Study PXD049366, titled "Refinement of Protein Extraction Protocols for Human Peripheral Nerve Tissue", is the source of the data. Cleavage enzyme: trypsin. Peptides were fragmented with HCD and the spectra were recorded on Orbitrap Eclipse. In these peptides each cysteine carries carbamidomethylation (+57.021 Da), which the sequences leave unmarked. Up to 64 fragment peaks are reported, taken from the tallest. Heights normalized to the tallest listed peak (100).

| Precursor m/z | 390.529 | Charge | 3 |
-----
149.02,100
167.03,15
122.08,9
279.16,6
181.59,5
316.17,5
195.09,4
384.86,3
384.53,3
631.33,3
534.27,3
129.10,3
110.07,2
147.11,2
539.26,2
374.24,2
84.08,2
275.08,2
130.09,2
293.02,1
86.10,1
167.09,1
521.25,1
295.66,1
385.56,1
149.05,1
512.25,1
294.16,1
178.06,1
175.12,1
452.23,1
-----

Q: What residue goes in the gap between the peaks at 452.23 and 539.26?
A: For a gap of 87.03, the match is serine (S), with residue mass 87.03.

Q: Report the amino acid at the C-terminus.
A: Lysine, written K.

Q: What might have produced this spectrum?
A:
1. GHVTGSPCGGIK | 0.99

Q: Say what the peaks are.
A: 147.11: y1 +K | 374.24: y4 +GGI | 534.27: y5 +C | 631.33: y6 +P | 316.17: y6++ | 195.09: b2 +GH | 294.16: b3 +V | 452.23: b5 +TG | 539.26: b6 +S | 129.10: y1-H2O | 130.09: y1-NH3 | 521.25: b6-H2O | 167.09: a2 | 384.53: p-H2O+++ | 84.08: imm K-NH3 | 86.10: imm L/I | 110.07: imm H | 384.86: p-H2O+++ isotope